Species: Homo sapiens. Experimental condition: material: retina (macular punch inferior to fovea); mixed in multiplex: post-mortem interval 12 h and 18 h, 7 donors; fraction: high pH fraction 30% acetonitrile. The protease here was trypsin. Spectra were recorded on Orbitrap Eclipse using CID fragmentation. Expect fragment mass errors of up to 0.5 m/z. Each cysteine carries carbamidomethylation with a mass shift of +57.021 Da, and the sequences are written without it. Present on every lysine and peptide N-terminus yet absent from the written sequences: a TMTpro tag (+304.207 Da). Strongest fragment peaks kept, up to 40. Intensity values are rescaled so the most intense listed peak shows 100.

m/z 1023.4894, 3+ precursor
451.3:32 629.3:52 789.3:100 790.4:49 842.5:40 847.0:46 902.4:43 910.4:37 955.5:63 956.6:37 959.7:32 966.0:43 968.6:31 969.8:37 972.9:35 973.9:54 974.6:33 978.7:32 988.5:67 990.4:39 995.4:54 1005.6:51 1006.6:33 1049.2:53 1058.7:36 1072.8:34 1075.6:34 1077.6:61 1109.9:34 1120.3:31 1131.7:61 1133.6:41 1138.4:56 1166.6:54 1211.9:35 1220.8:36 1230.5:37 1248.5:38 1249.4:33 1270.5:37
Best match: VLDPLLCDFLDSQDSGSLCFCFR
Confidence in the match: fairly high, 90%
Other possibilities: -
Mods: only the fixed ones
Molecular formula: C128[13C]7H207N31[15N]2O42S3
Error: +1.6 ppm
Matched intensity: 35%
Backbone bonds with an ion: 8 of 22
From protein: TBC1 domain family member 17 (TBC1D17, Q9HA65)
Protein's organism: Homo sapiens
Residues the ladder does not order: V1-L5, C7-S12, S15-S17, F20-R23
Peak labels:
451.3 32 ?
629.3 52 y4
789.3 100 y5
790.4 49 y5 iso1
842.5 40 b5
847.0 46 b12++
902.4 43 y6
910.4 37 ?
955.5 63 b6
956.6 37 b6 iso1
959.7 32 ?
966.0 43 ?
968.6 31 b14++
969.8 37 ?
972.9 35 ?
973.9 54 ?
974.6 33 ?
978.7 32 ?
988.5 67 ?
990.4 39 ?
995.4 54 ?
1005.6 51 ?
1006.6 33 ?
1049.2 53 ?
1058.7 36 ?
1072.8 34 ?
1075.6 34 ?
1077.6 61 ?
1109.9 34 ?
1120.3 31 ?
1131.7 61 ?
1133.6 41 y9
1138.4 56 ?
1166.6 54 ?
1211.9 35 ?
1220.8 36 b19++
1230.5 37 ?
1248.5 38 y10
1249.4 33 y10 iso1
1270.5 37 ?